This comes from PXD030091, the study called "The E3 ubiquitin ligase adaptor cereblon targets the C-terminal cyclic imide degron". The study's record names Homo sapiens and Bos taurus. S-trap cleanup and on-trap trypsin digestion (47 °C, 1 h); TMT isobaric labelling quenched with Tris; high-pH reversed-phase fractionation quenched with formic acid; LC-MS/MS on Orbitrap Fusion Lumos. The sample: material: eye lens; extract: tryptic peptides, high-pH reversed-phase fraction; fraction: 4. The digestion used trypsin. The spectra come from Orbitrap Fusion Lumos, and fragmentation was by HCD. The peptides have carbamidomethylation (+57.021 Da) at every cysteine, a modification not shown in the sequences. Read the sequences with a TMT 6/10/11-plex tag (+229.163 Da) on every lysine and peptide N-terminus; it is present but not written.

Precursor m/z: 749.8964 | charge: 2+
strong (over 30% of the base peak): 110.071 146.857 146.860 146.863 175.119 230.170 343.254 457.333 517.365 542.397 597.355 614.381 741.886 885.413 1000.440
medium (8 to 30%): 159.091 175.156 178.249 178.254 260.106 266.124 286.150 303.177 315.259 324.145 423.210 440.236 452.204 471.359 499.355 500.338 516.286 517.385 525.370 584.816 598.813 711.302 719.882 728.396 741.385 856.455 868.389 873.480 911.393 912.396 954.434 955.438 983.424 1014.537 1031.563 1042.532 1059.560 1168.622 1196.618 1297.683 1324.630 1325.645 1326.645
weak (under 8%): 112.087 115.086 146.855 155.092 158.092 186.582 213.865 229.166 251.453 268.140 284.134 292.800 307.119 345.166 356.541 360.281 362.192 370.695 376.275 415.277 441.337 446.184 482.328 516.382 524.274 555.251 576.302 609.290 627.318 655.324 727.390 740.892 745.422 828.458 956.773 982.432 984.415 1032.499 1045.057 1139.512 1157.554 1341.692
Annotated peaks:
175.119 → y1
303.177 → y2
440.236 → y3
885.413 → y6
1000.440 → y7
343.254 → b1
499.355 → b2
614.381 → b3
745.422 → b4
873.480 → b5
1059.560 → b6
1196.618 → b7
598.813 → b7(2+)
158.092 → y1-17
286.150 → y2-17
423.210 → y3-17
609.290 → y4-17
868.389 → y6-17
982.432 → y7-18
1139.512 → y8-17
482.328 → b2-17
597.355 → b3-17
728.396 → b4-17
856.455 → b5-17
1042.532 → b6-17
315.259 → a1
471.359 → a2
1031.563 → a6
1168.622 → a7
740.892 → precursor-18(2+)
741.385 → precursor-17(2+)
260.106 → int MQ
266.124 → int HQ
324.145 → int WH
446.184 → int MQW
452.204 → int QWH
110.071 → immonium H
112.087 → immonium R-17
159.091 → immonium W
230.170 → whole tag
741.886 → precursor-17(2+) iso1
983.424 → y7-18 iso1
984.415 → y7-18 iso2
Top candidate: IRDMQWHQR 99%
Formula: C62[13C]4H104N21[15N]O16S; Error: -2.9 ppm; Intensity explained: 55%; Bond coverage: 8 of 8; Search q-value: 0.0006; Observed mass: 1497.778 Da; Order taken from the database: none